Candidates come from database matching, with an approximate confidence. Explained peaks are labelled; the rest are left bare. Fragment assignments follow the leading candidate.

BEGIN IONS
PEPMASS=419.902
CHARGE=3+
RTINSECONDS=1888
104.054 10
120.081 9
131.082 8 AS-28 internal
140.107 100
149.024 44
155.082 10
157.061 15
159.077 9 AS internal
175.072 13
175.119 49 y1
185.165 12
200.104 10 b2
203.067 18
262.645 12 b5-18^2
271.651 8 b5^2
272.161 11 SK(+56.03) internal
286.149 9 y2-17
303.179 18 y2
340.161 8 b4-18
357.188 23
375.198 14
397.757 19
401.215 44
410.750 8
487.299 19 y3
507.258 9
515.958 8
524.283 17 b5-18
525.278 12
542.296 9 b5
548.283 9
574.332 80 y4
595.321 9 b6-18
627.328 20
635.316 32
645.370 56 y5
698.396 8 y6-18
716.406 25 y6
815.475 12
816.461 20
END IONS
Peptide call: QAASK(+56.03)AASK(+56.03)QR
Probability: 90%
Other contenders: n/a
Modifications: propionylation on K5 and propionylation on K9
Molecular formula: C52H92N18O18
Theoretical neutral mass: 1256.6837 Da
Intensity explained: 44%
Bonds covered: 7 of 10
Protein match: Nuclear ubiquitous casein and cyclin-dependent kinase substrate 1 (NUCKS1, Q9H1E3)
Position in protein: 94-104
Precursor neutral mass: 1256.684 Da

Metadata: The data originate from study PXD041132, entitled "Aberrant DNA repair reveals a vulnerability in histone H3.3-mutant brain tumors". The sample derives from Homo sapiens. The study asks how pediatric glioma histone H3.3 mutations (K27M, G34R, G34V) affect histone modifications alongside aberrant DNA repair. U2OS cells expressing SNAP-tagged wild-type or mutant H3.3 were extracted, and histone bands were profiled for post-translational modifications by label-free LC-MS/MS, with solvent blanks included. Experimental condition: strain: U2OS; material: cells (histone gel bands from total extract). The digest was prepared with trypsin. Note that the data were acquired on Q Exactive HF with HCD fragmentation.